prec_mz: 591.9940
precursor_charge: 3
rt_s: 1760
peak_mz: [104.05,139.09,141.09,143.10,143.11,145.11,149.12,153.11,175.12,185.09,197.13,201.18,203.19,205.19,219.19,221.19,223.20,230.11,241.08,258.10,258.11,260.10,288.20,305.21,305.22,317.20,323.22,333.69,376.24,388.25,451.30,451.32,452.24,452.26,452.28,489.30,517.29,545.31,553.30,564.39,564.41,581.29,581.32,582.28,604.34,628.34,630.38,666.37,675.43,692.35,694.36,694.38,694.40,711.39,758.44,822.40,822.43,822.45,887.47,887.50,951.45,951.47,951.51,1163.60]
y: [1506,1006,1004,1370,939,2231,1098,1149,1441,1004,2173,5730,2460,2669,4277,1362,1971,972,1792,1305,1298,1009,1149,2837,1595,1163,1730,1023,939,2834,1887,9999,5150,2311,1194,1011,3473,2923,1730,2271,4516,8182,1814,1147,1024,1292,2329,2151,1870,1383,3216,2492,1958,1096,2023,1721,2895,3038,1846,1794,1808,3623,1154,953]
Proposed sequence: [iTRAQ8plex]-M[Oxidation]ELQEMQLK[iTRAQ8plex]
Match confidence: 50%
Next best: [iTRAQ8plex]-M[Oxidation]EIQEMQLK[iTRAQ8plex] - 50%
Precursor neutral mass: 1772.960 Da
Peak assignments (first sequence): 451.32 y1 | 564.41 y2 | 452.24 b1 | 581.29 b2 | 694.38 b3 | 822.43 b4 | 951.47 b5 | 675.43 y3-NH3 | 517.29 b2-CH4SO | 630.38 b3-CH4SO | 758.44 b4-CH4SO | 887.47 b5-CH4SO | 553.30 a2 | 666.37 a3 | 104.05 imm M

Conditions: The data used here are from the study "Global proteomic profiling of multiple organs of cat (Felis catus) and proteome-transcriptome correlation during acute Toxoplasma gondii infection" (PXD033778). Species of origin: Felis catus. Sample conditions: time: 7 days post-infection. The digesting enzyme was trypsin. The measurements were made on TripleTOF 5600.